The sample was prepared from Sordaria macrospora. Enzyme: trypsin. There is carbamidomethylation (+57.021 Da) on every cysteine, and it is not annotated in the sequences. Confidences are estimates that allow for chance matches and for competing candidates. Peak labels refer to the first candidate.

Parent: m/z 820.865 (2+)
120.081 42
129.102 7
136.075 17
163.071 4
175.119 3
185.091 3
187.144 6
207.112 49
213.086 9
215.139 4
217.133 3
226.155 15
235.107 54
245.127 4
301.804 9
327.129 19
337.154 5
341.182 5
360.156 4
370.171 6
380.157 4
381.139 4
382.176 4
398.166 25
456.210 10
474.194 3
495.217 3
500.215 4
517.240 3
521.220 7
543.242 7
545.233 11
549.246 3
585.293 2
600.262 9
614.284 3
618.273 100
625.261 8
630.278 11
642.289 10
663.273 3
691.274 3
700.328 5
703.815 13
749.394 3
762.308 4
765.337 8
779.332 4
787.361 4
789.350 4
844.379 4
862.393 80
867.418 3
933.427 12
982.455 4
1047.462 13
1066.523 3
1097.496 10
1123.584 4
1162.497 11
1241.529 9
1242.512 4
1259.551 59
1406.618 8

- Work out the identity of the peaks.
  y2+ +SG 163.07; y5+ +KDD 521.22; y6+ +P 618.27; y7+ +F 765.34; y8+ +P 862.39; y9+ +A 933.43; y10+ +N 1047.46; y11+ +D 1162.50; y12+ +P 1259.55; y12++ 630.28; y13+ +F 1406.62; y13++ 703.82; b2+ +AY 235.11; b3+ +F 382.18; b7+ 779.33; y6-H2O+ 600.26; y8-H2O+ 844.38; y12-H2O+ 1241.53; y12-NH3+ 1242.51; b6-NH3+ 691.27; b7-NH3+ 762.31; a2+ 207.11; int PD-CO 185.09; int PD 213.09; int FP-CO 217.13; int PK 226.16; int FP 245.13; int PDN 327.13; int PKD 341.18; int FPD 360.16; int PDNA 398.17; int PKDD 456.21; int FPDN 474.19; int PDNAP 495.22; int PKDDS 543.24; int PDNAPF 642.29; int PFPKDD 700.33; imm F 120.08; imm Y 136.08

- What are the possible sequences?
  AYFPDNAPFPKDDSG
Estimated confidence: confident